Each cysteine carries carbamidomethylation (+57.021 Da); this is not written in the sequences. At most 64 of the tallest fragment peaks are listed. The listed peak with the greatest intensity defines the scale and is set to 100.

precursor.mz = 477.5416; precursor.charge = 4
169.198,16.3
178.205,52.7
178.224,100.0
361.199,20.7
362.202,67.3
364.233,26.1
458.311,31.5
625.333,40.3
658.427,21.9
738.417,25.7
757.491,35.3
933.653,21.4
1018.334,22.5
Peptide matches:
1. RIPEEILGK[GG]VSIAVLR (0.90)
Mods: a diglycine remnant of ubiquitin on K9; Mass error: +0.5 ppm; Explained intensity: 36%; Backbone bonds with an ion: 5 of 15; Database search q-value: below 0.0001; Protein: Dual specificity mitogen-activated protein kinase kinase 2 (MAP2K2, P36507); Residues: 164-179
Fragment assignments: b6-NH3++ at 361.199, y4+ at 458.311, b5+ at 625.333, y6+ at 658.427, b6+ at 738.417, y7+ at 757.491

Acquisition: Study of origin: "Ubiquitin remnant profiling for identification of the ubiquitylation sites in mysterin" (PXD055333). Sample: Homo sapiens. Experimental condition: strain: HEK293T; material: cells; genotype: mysterin RING finger mutant (H4014N) overexpression; extract: K-ε-GG ubiquitin remnant peptide enrichment. Enzymatic digestion was performed using trypsin. How were the spectra acquired? On Orbitrap Fusion Lumos, using HCD.